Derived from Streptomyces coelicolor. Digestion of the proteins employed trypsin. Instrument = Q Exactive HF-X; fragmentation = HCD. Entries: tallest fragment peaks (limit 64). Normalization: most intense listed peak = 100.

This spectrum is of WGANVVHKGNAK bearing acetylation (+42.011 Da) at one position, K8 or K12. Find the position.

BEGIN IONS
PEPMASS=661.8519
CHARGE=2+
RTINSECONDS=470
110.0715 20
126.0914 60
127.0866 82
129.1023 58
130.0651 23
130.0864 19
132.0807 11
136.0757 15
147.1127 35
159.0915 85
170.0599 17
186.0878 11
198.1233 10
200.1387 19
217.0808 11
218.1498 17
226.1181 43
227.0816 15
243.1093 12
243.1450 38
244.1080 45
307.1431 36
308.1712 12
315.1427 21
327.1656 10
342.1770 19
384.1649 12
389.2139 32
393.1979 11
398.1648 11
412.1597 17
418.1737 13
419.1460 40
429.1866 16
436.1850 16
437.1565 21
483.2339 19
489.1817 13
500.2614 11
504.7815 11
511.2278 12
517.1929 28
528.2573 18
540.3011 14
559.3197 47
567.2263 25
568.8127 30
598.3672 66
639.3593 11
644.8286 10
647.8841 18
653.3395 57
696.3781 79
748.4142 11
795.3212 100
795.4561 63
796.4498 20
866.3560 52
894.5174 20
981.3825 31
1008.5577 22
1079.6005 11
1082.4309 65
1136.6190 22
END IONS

The ion evidence from y1 at 147.1127, y2 at 218.1498 and y4 at 389.2139 matches a modified K8 and not a modification on K12. The modified site is K8, giving WGANVVHK(ac)GNAK.

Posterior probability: 99%
Labelled peaks: {"159.09": "immonium W", "696.38": "y6", "126.09": "immonium K(ac)-17", "129.10": "y1-18", "653.34": "precursor-17^2+", "559.32": "y5", "244.11": "b2", "147.11": "y1", "389.21": "y4", "568.81": "y11^2+", "1008.56": "y9", "1136.62": "y11", "315.14": "b3", "894.52": "y8", "110.07": "immonium H", "200.14": "y2-18", "342.18": "K(ac)GN internal", "130.09": "y1-17", "528.26": "b5", "218.15": "y2", "412.16": "b4-17", "429.19": "b4", "540.30": "y10^2+", "243.11": "GAN internal", "511.23": "b5-17", "500.26": "a5", "504.78": "y9^2+", "1079.60": "y10"}